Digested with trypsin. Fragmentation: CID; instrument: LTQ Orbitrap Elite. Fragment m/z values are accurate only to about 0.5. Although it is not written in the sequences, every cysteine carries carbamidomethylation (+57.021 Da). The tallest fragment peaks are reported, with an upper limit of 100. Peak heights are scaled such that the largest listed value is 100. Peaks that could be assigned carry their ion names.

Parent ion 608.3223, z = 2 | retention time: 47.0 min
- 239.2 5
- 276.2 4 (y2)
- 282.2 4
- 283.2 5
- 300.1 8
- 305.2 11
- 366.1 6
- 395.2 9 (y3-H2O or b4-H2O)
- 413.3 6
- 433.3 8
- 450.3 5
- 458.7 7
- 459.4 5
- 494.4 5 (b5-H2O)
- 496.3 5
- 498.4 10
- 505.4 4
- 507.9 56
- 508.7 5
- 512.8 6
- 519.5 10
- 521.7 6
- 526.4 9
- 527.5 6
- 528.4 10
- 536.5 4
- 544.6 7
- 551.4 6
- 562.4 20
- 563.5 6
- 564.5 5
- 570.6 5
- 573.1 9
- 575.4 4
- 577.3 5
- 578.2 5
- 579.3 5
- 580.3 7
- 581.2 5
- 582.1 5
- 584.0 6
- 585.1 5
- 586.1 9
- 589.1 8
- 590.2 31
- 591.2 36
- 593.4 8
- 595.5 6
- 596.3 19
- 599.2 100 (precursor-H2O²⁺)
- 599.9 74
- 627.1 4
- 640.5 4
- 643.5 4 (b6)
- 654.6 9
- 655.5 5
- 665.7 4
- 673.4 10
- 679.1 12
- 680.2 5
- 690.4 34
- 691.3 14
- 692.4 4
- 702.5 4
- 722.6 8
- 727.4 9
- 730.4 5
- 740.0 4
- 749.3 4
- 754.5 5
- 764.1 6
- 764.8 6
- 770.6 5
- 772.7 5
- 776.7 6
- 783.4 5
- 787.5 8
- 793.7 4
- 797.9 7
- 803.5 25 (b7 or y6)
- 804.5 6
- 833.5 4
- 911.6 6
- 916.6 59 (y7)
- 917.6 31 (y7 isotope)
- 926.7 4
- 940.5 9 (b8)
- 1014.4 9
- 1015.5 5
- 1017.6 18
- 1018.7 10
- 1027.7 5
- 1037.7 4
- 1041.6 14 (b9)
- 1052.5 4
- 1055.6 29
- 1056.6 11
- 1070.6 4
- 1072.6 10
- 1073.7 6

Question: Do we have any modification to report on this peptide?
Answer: No, none to report.

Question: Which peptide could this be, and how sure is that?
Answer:
1. VTVLVMCHTR | 98%

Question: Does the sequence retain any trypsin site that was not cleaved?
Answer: It has none.

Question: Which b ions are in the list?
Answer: b6, b8 and b9.